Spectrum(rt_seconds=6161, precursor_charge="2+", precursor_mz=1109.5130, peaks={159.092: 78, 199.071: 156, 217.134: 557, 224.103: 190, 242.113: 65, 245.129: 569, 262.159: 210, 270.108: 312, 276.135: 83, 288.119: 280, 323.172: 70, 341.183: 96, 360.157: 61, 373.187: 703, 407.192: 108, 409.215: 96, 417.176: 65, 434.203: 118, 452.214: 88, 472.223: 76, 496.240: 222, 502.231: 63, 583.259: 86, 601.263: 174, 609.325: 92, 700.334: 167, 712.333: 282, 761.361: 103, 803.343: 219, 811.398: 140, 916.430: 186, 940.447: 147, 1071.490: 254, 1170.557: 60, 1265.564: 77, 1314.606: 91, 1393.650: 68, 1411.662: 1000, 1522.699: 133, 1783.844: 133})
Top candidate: ESAFPFQPGSVMEVCISFDK [confident]
Mods: none
Chemical formula: C100H148N22O31S2
Precursor mass error: -0.4 ppm
Bond coverage: 12 of 19
Observed mass: 2217.011 Da
Order not shown by the fragments: E1-A3, P5-Q7, G9-S10, F18-K20
Assigned peaks:
* 1411.662 = y13
* 373.187 = internal PFQ
* 245.129 = internal FP
* 217.134 = internal FP-CO
* 270.108 = b3-H2O
* 712.333 = y6
* 288.119 = b3
* 1071.490 = y9
* 496.240 = y4
* 224.103 = internal PGS-H2O
* 601.263 = internal PGSVME
* 199.071 = b2-H2O
* 940.447 = y8
* 811.398 = y7
* 1522.699 = y14-NH3
* 1783.844 = y16
* 761.361 = y14-H2O^2
* 341.183 = internal PGSV
* 409.215 = y3
* 609.325 = y5
* 1314.606 = y12
* 276.135 = internal FQ
* 472.223 = internal PGSVM
* 1393.650 = y13-H2O
* 242.113 = internal PGS
* 417.176 = b4-H2O
* 360.157 = internal VME
* 1170.557 = y10

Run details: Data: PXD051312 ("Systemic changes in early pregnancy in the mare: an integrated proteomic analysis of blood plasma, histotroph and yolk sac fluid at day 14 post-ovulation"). The analysed material came from Equus caballus. Proteins were digested with trypsin. Ions fragmented via HCD.